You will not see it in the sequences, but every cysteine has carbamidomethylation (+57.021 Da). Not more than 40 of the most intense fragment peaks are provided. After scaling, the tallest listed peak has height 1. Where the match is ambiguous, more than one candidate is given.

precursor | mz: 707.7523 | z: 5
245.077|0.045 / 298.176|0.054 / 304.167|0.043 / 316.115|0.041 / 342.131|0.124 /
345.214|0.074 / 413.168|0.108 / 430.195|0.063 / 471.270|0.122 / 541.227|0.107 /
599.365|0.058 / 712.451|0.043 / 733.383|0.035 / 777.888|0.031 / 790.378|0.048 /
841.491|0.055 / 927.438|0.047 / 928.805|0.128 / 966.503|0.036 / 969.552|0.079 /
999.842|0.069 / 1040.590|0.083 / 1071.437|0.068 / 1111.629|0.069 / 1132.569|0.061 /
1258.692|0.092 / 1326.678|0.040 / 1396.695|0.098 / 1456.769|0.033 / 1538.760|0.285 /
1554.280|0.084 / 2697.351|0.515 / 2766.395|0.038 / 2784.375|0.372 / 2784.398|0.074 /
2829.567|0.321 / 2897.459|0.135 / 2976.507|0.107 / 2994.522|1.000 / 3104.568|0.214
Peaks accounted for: y31 at 2994.522, y28 at 2697.351, y29 at 2784.375, y16 at 1538.760, y32-H2O at 3104.568, y30 at 2897.459, y29 3+ at 928.805, b3 at 342.131, b4 at 413.168, y31-H2O at 2976.507, b5 at 541.227, int(PLS) at 298.176, int(DE) at 245.077, int(DEA) at 316.115, y14 at 1326.678, y29-H2O at 2766.395, y30 3+ at 966.503, y8 at 733.383
Match: PDEAQPLSPGLRPGASQSAHPDRPGPADAAASGTQK 0.90
Mods: none
Matched intensity: 66%
Protein match: Bifunctional (P)ppGpp synthase/hydrolase relA (relA2, A0ABY3ZFJ8)
Taxon: Streptomyces rimosus
Stretches of unproven order: P1-E3, P9-H20, P21-D22, R23-D28, A29-K36

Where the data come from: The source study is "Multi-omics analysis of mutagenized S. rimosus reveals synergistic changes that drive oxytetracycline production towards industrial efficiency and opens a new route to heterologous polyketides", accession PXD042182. The sample analysed here came from Streptomyces rimosus subsp. rimosus. The sample: material: cells. The sample was digested using trypsin. The instrument was Q Exactive HF. Multiply charged fragments may be listed at their singly charged m/z, since the data were charge-deconvoluted.